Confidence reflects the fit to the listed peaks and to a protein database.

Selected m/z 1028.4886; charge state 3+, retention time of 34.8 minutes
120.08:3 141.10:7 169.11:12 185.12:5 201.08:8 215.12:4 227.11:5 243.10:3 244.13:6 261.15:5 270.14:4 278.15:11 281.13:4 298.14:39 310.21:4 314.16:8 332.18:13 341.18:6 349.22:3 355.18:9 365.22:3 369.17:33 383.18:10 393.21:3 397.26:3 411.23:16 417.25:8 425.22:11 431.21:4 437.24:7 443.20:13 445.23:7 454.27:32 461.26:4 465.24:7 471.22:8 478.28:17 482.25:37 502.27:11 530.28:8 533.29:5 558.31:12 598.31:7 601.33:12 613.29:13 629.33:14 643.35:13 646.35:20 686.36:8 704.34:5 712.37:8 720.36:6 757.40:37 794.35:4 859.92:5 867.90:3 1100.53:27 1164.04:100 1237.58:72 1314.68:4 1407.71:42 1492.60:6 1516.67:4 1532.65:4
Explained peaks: y21++ = 1164.04 | y10 = 1237.58 | y12 = 1407.71 | b3 = 298.14 | b5 = 482.25 | b7 = 757.40 | b4 = 369.17 | a5 = 454.27 | y9 = 1100.53 | y4 = 478.28 | int(PEAL) = 411.23 | b6 = 629.33 | a6 = 601.33 | int(PSFLG) = 502.27 | y2 = 278.15 | int(EA) = 201.08 | int(PEALFQ) = 686.36 | a2 = 141.10 | a4 = 341.18 | y12++ = 704.34 | y4-NH3 = 461.26 | int(HE[+14.0157]) = 281.13 | a3 = 270.14 | imm(F) = 120.08
Sequences that fit: {"APEALFQPSFLGMESAGIHE[+14.0157]TTYNSIMK": "35%"}

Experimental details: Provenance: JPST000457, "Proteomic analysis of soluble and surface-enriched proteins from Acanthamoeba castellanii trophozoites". The sample: organism: Acanthamoeba castellanii; material: trophozoite cells; method: SDS-PAGE gel bands, nanoESI LC-MS/MS. The enzyme used for digestion was trypsin.